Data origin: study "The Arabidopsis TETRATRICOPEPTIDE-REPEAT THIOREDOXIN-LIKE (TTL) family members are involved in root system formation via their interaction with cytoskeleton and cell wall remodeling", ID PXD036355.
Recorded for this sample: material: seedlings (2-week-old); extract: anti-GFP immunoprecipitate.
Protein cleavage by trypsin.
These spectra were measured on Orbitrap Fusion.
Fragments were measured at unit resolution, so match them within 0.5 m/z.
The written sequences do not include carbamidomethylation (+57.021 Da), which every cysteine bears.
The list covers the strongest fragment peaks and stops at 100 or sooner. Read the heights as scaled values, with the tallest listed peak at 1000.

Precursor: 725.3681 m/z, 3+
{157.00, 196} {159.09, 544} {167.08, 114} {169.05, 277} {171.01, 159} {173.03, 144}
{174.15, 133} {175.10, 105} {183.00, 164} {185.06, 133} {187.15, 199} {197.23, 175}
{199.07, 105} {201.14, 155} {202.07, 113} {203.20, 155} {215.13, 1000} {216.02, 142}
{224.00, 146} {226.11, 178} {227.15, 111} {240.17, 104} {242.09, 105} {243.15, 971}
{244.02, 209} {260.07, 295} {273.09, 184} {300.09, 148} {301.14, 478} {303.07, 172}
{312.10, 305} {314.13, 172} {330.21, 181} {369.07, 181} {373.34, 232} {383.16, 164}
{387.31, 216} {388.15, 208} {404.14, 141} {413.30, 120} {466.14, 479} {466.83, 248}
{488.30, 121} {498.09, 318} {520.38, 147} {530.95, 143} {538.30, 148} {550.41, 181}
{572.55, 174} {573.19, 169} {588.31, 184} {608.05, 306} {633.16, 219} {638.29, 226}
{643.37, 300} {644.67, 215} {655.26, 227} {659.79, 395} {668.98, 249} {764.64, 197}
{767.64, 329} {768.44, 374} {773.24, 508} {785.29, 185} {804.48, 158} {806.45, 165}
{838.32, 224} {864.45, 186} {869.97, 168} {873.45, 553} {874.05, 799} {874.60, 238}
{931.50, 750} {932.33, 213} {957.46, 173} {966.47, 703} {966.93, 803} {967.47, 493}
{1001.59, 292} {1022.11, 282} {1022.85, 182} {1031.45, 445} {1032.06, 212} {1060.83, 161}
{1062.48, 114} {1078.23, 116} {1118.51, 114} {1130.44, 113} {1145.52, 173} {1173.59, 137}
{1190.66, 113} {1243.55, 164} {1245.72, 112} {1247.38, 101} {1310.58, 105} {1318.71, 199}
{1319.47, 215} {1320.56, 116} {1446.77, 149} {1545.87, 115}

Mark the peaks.
215.13: a2, 243.15: b2, 260.07: y2, 312.10: b3-H2O, 330.21: b3, 373.34: y3, 530.95: y10(2+), 659.79: y12(2+), 773.24: y14(2+), 838.32: y15(2+) or b8-H2O, 873.45: y16(2+), 931.50: y9, 932.33: y9 M+1, 966.93: y18(2+), 1031.45: y19(2+), 1243.55: b11, 1318.71: y12, 1446.77: y13, 1545.87: y14

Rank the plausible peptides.
IESVAEVKEEEPSDGAMLIK (0.99)

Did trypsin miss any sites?
Total missed: 1 (after K8).

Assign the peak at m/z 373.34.
The ion y3 gives the peak at m/z 373.34; it corresponds to the last 3 residues (LIK), charge 1+.